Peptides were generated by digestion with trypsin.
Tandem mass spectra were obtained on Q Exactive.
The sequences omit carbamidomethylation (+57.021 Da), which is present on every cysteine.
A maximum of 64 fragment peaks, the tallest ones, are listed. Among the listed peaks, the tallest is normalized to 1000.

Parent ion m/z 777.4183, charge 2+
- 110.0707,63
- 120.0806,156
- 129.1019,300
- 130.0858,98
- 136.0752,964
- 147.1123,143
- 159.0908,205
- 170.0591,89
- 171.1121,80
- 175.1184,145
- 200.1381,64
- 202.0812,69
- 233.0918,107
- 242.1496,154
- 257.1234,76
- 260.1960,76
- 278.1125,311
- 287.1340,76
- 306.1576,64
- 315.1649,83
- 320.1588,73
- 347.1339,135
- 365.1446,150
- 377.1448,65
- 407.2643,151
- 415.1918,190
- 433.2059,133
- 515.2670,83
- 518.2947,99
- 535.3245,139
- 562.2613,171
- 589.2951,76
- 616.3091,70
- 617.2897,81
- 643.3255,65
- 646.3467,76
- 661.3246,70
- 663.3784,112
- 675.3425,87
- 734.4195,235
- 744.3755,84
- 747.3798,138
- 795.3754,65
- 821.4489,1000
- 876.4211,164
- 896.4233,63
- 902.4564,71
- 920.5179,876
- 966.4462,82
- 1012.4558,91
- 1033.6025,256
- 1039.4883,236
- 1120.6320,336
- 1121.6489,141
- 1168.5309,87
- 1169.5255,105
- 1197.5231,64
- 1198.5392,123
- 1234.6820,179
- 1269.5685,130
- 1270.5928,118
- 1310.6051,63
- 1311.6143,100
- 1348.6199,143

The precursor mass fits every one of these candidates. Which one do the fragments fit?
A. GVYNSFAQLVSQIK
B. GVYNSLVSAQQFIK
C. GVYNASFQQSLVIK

B = GVYNSLVSAQQFIK.

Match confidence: 99%
Annotation:
mz,ion
821.45,y7
136.08,immonium Y
920.52,y8
1120.63,y10
278.11,internal YN
129.10,a2
1033.60,y9
734.42,y6
415.19,internal SAQQ
1234.68,y11
120.08,immonium F
407.26,y3
365.14,internal YNS
147.11,y1
535.32,y4
347.13,internal YNS-18
663.38,y5
518.29,y4-17
130.09,y1-17
315.16,internal NSL
617.29,b6-17
260.20,y2
287.13,internal SAQ
257.12,internal QQ
320.16,b3
616.31,b6-18
202.08,internal NS